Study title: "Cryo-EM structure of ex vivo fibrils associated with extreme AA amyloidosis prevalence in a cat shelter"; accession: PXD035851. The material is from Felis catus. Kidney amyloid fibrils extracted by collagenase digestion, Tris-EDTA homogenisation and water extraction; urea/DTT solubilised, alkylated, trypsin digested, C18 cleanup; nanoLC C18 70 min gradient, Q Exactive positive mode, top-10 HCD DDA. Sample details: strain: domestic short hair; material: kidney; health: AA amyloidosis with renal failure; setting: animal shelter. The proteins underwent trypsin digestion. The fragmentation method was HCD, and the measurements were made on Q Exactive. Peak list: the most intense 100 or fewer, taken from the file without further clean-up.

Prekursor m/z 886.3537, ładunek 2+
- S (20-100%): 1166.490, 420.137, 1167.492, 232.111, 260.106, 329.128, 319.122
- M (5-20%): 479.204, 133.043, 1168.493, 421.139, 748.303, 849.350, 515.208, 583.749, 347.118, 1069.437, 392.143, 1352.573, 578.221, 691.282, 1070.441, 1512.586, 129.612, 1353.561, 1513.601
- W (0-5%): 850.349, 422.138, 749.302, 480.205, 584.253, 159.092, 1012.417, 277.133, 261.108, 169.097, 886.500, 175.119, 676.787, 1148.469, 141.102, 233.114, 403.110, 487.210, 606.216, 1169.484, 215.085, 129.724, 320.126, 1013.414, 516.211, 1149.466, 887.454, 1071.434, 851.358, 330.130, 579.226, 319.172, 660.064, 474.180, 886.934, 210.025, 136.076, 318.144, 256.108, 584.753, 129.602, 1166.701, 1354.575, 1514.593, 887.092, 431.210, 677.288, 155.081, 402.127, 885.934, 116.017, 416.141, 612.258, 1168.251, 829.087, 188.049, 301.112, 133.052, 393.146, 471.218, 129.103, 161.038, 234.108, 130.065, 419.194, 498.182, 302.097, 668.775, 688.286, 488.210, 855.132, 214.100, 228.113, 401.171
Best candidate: C(cam)VC(cam)WPGYTGPDC(cam)GSR
How sure: firm
Modifications: carbamidomethylation on C1, carbamidomethylation on C3 and carbamidomethylation on C12
Molecular formula: C73H106N22O24S3
Monoisotopic mass: 1770.6912 Da
Precursor mass error: +0.9 ppm
Share of listed intensity explained: 82%
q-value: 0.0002
From protein: Tenascin XB (TNXB, A0ABI7YZP1)
Measured neutral mass: 1770.693 Da
Ion assignments: y11 (1166.490), b3 (420.137), y11+i (1167.492), a2 (232.111), b2 (260.106), int C(cam)W-CO (319.122), y4 (479.204), a1 (133.043), y11+2i (1168.493), b3+i (421.139), y7 (748.303), y8 (849.350), y11²⁺ (583.749), int C(cam)W (347.118), y10 (1069.437), a3 (392.143), y12 (1352.573), a4 (578.221), y6 (691.282), y10+i (1070.441), y13 (1512.586), y13+i (1513.601), y8+i (850.349), y7+i (749.302), y4+i (480.205), y11²⁺+i (584.253), Imm-W (159.092), y9 (1012.417), b2+i (261.108), y1 (175.119), y12²⁺ (676.787), y11-H2O (1148.469), a2+i (233.114), b4 (606.216), int C(cam)W-CO+i (320.126), y9+i (1013.414), y11-H2O+i (1149.466), y8+2i (851.358), a4+i (579.226), y3 (319.172), Imm-Y (136.076), int PGY (318.144), y11²⁺+2i (584.753), y13+2i (1514.593), y12²⁺+i (677.288), int PG (155.081), b3-H2O (402.127), a3+i (393.146), int PGYT (419.194)